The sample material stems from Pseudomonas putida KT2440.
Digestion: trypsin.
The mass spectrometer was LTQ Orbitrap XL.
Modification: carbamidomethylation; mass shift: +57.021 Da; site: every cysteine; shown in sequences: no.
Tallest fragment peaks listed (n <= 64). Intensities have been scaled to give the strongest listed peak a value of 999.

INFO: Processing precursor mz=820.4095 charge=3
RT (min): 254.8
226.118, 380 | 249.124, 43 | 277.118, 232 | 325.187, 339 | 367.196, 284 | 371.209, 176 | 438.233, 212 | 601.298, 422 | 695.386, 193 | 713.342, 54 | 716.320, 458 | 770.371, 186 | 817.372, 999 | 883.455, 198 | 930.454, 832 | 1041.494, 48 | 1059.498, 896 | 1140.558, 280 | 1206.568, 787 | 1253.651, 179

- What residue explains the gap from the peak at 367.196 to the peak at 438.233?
  Observed 71.037, residue mass 71.037, matched to alanine (A).

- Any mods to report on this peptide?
  No, nothing to report.

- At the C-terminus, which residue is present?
  K = lysine.

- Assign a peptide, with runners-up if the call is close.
  ALWPQVTTENLFELTDYAGYK (0.99)

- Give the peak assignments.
  817.372 [y7] | 1059.498 [y9] | 930.454 [y8] | 1206.568 [y10] | 716.320 [y6] | 601.298 [y5] | 226.118 [PQ internal] | 325.187 [PQV internal] | 367.196 [y3] | 1140.558 [b10] | 277.118 [FE internal] | 438.233 [y4] | 695.386 [b6] | 1253.651 [b11] | 371.209 [b3] | 1041.494 [y9-H2O] | 249.124 [FE-CO internal]

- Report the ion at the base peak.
  mz=817.372; ion=y7; description=the last 7 residues (TDYAGYK), charge 1+